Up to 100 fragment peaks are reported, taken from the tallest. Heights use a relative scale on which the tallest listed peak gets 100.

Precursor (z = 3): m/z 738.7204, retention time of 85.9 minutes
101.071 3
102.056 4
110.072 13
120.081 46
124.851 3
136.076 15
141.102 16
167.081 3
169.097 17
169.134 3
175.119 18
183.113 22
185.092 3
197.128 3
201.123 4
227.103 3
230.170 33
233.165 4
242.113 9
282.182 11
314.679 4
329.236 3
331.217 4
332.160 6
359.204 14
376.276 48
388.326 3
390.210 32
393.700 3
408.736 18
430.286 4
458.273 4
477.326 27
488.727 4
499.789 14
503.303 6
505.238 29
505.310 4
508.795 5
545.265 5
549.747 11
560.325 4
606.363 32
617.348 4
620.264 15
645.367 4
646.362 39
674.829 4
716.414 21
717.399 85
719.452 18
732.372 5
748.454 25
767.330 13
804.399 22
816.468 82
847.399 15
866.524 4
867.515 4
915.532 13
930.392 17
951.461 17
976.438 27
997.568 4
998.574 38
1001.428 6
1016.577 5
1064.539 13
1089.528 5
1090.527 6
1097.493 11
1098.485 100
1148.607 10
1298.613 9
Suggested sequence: (tmt)-SSVGGN(deam)DELSATFLETK(tmt)
Conf.: very high, 99%
Formula: C90[13C]8H158N20[15N]2O35
Theoretical neutral mass: 2213.1469 Da
Matched intensity: 25%
Backbone bonds with an ion: 12 of 16
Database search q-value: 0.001
Protein match: E3 SUMO-protein ligase RanBP2 (Ranbp2, Q9ERU9)
Protein positions: 271-287
Protein's organism: Mus musculus
Residues whose order the peaks leave open: S1-V3, S10-T12
Annotated peaks:
m/z 376.276: y1
m/z 477.326: y2
m/z 606.363: y3
m/z 719.452: y4
m/z 866.524: y5
m/z 503.303: b3
m/z 560.325: b4
m/z 617.348: b5
m/z 732.372: b6
m/z 847.399: b7
m/z 976.438: b8
m/z 1089.528: b9
m/z 102.056: immonium E
m/z 120.081: immonium F
m/z 230.170: intact tag
m/z 1090.527: b9 isotope

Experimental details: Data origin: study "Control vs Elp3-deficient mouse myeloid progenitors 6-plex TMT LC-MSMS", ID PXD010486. Taxon: Mus musculus. Experimental condition: material: bone marrow myeloid progenitor cells (Lineage- Sca1- Kit+); genotypes mixed: control (Elp3 floxed) and Elp3-deficient (Elp3 floxed vav-iCre), 3 each. The sample was digested using trypsin. Instrument of acquisition: Q Exactive.